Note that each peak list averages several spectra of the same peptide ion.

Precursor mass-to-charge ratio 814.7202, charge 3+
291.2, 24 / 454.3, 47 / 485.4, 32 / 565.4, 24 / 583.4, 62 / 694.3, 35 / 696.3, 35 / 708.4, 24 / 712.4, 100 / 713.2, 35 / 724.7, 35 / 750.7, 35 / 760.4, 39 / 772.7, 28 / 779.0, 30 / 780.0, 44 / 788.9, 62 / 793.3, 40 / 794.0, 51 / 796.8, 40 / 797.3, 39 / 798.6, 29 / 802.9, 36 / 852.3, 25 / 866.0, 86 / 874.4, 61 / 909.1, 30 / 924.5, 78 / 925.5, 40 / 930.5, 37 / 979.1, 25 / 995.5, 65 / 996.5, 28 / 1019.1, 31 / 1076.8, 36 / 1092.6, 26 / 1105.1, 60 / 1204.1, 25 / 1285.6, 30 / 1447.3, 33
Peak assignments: {"y3 +GSK": 291.2, "y4 +Y": 454.3, "y5 +E": 583.4, "y6 +E": 712.4, "y9 +ALV": 995.5, "y15++": 874.4, "b4": 485.4, "b6 +PN": 696.3, "b12++": 724.7, "b15++ +ALV": 866.0, "b16++ +E": 930.5, "b18++ +EY": 1076.8, "b19++ +G": 1105.1, "b5-NH3 or y5-H2O": 565.4, "y8 or b8": 924.5, "y9 M+1": 996.5}
First choice: IQENPNDISSWYALVEEYGSK [strong]
Molecular formula: C109H160N26O38; Protein's organism: Schizosaccharomyces pombe; Residues the ladder does not order: I1-N4, P5-N6, D7-Y12, A13-V15, S20-K21

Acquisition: The biological source of the sample is Schizosaccharomyces pombe. Ions fragmented via CID. Fragment tolerance: 0.5 m/z.